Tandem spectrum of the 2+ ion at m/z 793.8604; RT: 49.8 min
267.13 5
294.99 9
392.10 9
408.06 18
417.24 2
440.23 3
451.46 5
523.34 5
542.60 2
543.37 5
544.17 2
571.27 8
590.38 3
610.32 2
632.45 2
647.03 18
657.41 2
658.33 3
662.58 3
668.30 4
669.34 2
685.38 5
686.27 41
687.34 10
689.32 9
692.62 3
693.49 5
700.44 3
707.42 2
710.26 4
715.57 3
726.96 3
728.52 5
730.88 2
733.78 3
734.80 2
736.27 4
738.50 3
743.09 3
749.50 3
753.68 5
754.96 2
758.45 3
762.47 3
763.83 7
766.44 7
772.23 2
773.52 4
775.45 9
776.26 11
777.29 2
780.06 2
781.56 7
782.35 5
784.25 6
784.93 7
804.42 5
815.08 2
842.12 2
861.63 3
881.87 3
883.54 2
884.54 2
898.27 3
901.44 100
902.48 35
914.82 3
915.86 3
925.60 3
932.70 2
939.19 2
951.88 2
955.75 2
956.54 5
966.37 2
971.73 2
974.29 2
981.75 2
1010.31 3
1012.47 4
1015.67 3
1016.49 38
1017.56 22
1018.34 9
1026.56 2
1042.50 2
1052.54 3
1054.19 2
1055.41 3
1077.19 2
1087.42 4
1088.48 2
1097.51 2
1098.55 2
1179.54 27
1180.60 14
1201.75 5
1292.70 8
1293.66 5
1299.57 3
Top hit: MYLYDPDGGGTELR
Probability correct: 99%
Alternatives: none
Mods: none
Chemical formula: C69H103N17O24S
Mass error: -1.3 ppm
Bonds covered: 10 of 13
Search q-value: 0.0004
Measured neutral mass: 1585.706 Da
Annotation:
417.24	y3
632.45	y6
689.32	y7
804.42	y8
901.44	y9
1016.49	y10
1179.54	y11
1292.70	y12
647.03	y12²⁺
294.99	b2
408.06	b3
571.27	b4
686.27	b5
898.27	b7
1012.47	b9
1299.57	b12
668.30	b5-H2O
267.13	a2
658.33	a5
687.34	b5+i
902.48	y9+i
1017.56	y10+i
1180.60	y11+i
1293.66	y12+i

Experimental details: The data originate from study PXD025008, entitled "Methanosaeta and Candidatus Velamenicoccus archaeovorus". The sample: run type: fraction series; organism: Methanosaeta and Candidatus Velamenicoccus archaeovorus (enrichment culture); material: cells; medium: methanogenic medium with limonene as carbon source; fraction: gel slice 01. The protein sample was treated with trypsin for digestion. The mass spectrometer used was LTQ Orbitrap Velos, with CID as the fragmentation method. Fragments were measured at unit resolution, so match them within 0.5 m/z.